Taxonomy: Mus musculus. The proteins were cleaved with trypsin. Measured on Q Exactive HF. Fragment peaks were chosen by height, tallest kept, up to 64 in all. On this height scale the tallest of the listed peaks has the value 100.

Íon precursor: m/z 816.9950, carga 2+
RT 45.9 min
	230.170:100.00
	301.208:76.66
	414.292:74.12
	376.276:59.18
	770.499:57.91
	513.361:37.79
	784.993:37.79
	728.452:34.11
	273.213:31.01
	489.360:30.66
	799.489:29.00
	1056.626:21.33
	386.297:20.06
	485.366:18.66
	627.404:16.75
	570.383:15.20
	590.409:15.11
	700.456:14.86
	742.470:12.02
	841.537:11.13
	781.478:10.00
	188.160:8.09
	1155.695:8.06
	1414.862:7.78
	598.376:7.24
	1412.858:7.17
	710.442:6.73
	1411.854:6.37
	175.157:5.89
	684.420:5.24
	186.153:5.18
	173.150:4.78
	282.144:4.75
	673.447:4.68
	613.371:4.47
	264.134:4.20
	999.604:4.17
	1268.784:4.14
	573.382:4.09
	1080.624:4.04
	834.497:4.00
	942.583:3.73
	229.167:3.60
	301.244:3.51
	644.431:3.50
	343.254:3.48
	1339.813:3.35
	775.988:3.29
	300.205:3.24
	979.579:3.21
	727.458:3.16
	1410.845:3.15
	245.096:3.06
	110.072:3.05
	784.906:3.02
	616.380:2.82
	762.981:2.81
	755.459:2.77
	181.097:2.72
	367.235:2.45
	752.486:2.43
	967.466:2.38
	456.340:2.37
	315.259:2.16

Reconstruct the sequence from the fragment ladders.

The neutral mass calculated from the precursor m/z 816.9950 and charge 2+ is 1631.975 Da.

y series | from C-terminus | start H2O + H+ (19.018):
y1 376.276: +357.258 = K(+229.16)
y2 489.360: +113.084 = L/I
y3 590.409: +101.049 = T
y5 834.497: +244.088 = a gap that may be D + E, or M(+15.99) + P (this step gives no order)
End of the y ladder to MH+: 798.49 = residues not identified by this step

b series, reading in from the N-terminus, initial value a proton (1.007):
b1 301.208: +300.201 = A with the terminal +229.16
b2 414.292: +113.084 = L/I
b3 513.361: +99.069 = V
b4 570.383: +57.022 = G
b5 627.404: +57.021 = G
b6 728.452: +101.048 = T
b7 799.489: +71.037 = A

Result: [TMT6plex]-ALVGGTA{244.088}TLK[TMT6plex], incomplete where a mass is shown. L = Leu or Ile.

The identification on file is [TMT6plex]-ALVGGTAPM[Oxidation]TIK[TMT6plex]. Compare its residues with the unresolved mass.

244.088: PM[Oxidation], 244.088 by calculation
Its calculated mass is 1631.969 Da, and the precursor gives 1631.975.

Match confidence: 0.99
Peak identities: 230.170 tag ion; 245.096 internal PM[Oxidation]; 273.213 a1; 301.208 b1; 376.276 y1; 386.297 a2; 414.292 b2; 485.366 a3; 489.360 y2; 513.361 b3; 570.383 b4; 573.382 y3-NH3; 590.409 y3; 627.404 b5; 673.447 y4-CH4SO; 700.456 a6; 710.442 b6-H2O; 728.452 b6; 770.499 y5-CH4SO; 781.478 b7-H2O; 784.993 p-CH4SO^2+; 799.489 b7; 834.497 y5; 841.537 y6-CH4SO; 942.583 y7-CH4SO; 979.579 b9-CH4SO; 999.604 y8-CH4SO; 1056.626 y9-CH4SO; 1080.624 b10-CH4SO; 1155.695 y10-CH4SO; 1268.784 y11-CH4SO